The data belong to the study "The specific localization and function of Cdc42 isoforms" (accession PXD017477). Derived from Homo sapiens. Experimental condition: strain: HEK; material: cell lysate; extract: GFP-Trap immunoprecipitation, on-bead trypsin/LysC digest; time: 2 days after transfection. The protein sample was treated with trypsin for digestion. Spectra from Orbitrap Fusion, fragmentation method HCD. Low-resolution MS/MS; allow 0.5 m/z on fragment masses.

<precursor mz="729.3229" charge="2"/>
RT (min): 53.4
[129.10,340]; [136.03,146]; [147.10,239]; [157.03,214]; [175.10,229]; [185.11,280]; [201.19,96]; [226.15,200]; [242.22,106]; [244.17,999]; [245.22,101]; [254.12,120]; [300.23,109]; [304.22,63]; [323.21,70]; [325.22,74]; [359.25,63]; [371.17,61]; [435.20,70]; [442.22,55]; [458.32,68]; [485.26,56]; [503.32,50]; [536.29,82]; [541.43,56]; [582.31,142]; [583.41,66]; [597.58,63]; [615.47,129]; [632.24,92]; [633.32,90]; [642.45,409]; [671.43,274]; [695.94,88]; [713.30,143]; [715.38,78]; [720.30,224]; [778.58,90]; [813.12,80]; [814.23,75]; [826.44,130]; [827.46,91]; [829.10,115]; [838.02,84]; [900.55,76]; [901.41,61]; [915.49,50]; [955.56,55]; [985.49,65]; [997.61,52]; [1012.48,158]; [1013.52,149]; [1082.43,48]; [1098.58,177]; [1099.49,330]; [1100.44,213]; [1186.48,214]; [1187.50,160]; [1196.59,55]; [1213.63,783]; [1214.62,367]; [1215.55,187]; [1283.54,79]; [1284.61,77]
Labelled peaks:
304.22,y2 +ER
435.20,y3 +M
582.31,y4 +F
713.30,y5 +M
826.44,y6 +L
955.56,y7 +E
1012.48,y8 +G
1099.49,y9 +S
1186.48,y10 +S
642.45,y11++ +P
359.25,b4
503.32,b6 +SG
632.24,b7 +E
1082.43,y9-NH3
541.43,y9-H2O++
157.03,b2-H2O
254.12,b3-H2O
485.26,b6-H2O
147.10,a2
244.17,a3
175.10,b2 or y1
720.30,p-H2O++
583.41,y4 13C
1100.44,y9 13C
1187.50,y10 13C
Putative IDs:
- SSPSSGELMFMER: 99%
Chemical formula: C60H96N16O22S2
Intensity explained: 47%
Bonds covered: 10 of 12
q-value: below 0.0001
Neutral mass: 1456.631 Da